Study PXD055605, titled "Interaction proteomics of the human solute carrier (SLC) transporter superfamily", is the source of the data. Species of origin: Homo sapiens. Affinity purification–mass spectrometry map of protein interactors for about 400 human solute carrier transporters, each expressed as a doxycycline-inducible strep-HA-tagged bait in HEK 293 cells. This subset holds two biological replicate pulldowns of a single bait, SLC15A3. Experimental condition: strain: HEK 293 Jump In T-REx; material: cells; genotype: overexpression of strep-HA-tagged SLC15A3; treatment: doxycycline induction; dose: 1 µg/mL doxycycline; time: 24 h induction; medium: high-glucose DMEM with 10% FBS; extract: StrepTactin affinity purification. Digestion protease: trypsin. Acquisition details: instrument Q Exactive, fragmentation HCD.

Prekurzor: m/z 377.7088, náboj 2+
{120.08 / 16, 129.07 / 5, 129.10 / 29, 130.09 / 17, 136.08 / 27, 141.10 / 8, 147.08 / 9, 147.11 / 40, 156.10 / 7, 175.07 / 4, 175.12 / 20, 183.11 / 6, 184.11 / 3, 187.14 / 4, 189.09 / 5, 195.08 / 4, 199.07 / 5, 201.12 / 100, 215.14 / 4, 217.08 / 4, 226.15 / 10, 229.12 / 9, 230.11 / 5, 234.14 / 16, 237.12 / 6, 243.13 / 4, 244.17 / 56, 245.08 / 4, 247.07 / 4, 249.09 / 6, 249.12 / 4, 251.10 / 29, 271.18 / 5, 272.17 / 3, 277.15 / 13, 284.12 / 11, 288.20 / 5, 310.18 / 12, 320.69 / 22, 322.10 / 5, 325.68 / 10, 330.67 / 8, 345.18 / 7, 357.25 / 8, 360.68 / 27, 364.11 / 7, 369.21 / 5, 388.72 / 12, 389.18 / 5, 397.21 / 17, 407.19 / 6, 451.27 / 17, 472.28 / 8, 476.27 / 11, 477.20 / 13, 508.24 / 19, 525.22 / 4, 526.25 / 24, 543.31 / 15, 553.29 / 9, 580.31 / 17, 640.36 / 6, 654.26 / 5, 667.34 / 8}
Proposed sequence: NPADLPK
Probability: 0.99
PTMs: none
Formula: C33H55N9O11
Precursor mass error: +1.2 ppm
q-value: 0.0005
Measured neutral mass: 753.403 Da
Matched peaks: y1-H2O at 129.10 | y1-NH3 at 130.09 | y1 at 147.11 | a2 at 184.11 | b2-NH3 at 195.08 | y2-H2O at 226.15 | y2 at 244.17 | PAD internal at 284.12 | y6²⁺ at 320.69 | y3 at 357.25 | PADL internal at 397.21 | y4 at 472.28 | y5 at 543.31 | y6 at 640.36